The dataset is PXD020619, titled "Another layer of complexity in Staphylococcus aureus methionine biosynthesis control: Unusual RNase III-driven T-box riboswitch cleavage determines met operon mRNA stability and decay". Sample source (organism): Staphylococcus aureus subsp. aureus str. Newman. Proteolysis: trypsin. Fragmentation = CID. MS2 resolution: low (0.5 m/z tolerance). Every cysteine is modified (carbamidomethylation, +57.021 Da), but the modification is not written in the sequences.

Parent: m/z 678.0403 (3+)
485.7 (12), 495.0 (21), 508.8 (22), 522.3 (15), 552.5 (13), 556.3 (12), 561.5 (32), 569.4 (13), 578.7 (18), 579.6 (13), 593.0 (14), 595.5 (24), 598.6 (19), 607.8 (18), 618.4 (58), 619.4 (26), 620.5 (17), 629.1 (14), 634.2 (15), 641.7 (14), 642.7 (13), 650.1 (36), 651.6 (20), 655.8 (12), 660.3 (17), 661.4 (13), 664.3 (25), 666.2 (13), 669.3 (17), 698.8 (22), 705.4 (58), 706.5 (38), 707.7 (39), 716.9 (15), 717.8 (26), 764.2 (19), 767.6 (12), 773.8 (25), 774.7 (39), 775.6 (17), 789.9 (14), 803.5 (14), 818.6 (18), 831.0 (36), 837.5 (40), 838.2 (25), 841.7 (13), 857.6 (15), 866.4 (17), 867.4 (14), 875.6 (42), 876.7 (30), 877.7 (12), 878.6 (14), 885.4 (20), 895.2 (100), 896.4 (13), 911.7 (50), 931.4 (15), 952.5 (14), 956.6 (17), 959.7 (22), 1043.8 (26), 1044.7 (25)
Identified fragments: none
Top hit: unknown